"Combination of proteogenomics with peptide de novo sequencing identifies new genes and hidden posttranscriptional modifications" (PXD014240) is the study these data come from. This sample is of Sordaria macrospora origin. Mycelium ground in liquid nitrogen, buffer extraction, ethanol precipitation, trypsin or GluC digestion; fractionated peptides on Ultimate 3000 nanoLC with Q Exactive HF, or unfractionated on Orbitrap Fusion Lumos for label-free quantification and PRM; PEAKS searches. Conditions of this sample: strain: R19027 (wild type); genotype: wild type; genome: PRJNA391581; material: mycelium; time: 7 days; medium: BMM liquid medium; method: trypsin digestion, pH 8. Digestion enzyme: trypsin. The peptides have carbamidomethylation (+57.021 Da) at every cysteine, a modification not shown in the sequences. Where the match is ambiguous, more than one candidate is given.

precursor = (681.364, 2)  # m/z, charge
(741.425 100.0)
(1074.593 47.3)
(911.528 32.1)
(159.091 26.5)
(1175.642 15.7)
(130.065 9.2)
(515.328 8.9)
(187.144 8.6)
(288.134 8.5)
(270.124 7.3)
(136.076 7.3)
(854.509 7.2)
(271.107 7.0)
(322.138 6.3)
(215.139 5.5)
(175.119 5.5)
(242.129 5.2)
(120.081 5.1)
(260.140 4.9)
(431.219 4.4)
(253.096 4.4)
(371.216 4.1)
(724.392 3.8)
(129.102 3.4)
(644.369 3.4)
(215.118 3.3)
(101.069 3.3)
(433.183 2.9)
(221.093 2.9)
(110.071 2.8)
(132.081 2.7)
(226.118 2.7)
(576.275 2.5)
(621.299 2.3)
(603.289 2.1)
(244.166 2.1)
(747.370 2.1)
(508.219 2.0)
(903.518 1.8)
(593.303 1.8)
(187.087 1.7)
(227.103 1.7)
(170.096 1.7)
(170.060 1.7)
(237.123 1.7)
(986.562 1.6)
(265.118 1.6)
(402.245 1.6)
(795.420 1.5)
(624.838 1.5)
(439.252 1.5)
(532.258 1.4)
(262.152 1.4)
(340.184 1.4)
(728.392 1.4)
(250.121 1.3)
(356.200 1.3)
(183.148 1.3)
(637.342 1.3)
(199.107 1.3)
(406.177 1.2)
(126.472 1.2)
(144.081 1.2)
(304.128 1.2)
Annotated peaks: 175.119 (y1), 402.245 (y3), 515.328 (y4), 644.369 (y5), 741.425 (y6), 371.216 (y6(2+)), 854.509 (y7), 911.528 (y8), 1074.593 (y9), 1175.642 (y10), 288.134 (b2), 508.219 (b4), 621.299 (b5), 724.392 (y6-NH3), 270.124 (b2-H2O), 433.183 (b3-H2O), 603.289 (b5-H2O), 260.140 (a2), 593.303 (a5), 199.107 (int(PE-CO)), 221.093 (int(YG)), 227.103 (int(PE)), 237.123 (int(TY-CO)), 265.118 (int(TY)), 304.128 (int(TYG-H2O)), 322.138 (int(TYG)), 340.184 (int(LPE)), 439.252 (int(PELV)), 101.069 (imm(Q)), 136.076 (imm(Y)), 159.091 (imm(W))
Top hit: WTYGLPELVQR (prob. 0.99)
Elemental formula: C64H96N16O17
Calculated monoisotopic mass: 1360.7139 Da
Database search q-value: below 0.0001
Species: Sordaria macrospora